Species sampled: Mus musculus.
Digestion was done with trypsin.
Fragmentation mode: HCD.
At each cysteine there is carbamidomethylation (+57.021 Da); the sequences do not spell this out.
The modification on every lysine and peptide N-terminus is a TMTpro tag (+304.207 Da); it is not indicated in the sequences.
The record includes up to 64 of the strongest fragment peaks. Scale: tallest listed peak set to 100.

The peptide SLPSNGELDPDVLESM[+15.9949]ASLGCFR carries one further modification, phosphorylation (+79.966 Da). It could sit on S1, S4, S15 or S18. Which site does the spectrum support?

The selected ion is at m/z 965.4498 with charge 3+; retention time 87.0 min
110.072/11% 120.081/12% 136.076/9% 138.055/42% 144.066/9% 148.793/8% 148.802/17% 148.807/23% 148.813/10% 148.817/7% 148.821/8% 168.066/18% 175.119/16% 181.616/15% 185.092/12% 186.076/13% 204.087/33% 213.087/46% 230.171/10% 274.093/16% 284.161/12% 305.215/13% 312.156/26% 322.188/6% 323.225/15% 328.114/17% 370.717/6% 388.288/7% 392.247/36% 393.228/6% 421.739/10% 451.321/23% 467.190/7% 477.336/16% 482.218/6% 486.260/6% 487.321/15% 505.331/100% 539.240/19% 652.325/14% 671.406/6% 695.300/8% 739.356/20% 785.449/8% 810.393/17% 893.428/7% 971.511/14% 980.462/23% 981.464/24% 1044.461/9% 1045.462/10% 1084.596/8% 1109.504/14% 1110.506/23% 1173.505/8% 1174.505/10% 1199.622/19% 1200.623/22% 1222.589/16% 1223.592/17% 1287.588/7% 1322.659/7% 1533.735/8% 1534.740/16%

Ion(s) b1 at 392.247 and b2 at 505.331: match for S4, no match for S1. y9 at 1044.461 and y10 at 1173.505 will fit S4 but will not fit S15. Judged by y6 at 739.356, y7 at 810.393 and y9 at 1044.461, the fit is to S4 and not to S18. S4 is the modified position, so the peptide reads SLPS[+79.9663]NGELDPDVLESM[+15.9949]ASLGCFR.

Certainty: 99%
Fragment matches: 120.081 [imm(F)], 175.119 [y1], 305.215 [whole tag], 312.156 [int PDV], 322.188 [y2], 328.114 [int DPD], 392.247 [b1], 477.336 [a2], 482.218 [y3], 487.321 [b2-H2O], 505.331 [b2], 539.240 [y4], 652.325 [y5], 671.406 [b4-H3PO4], 739.356 [y6], 785.449 [b5-H3PO4], 810.393 [y7], 893.428 [y8-CH4SO], 971.511 [b7-H3PO4], 980.462 [y9-CH4SO], 981.464 [y9-CH4SO isotope], 1044.461 [y9], 1045.462 [y9 isotope], 1084.596 [b8-H3PO4], 1109.504 [y10-CH4SO], 1173.505 [y10], 1174.505 [y10 isotope], 1199.622 [b9-H3PO4], 1200.623 [b9-H3PO4 isotope], 1222.589 [y11-CH4SO], 1223.592 [y11-CH4SO isotope], 1533.735 [y14-CH4SO]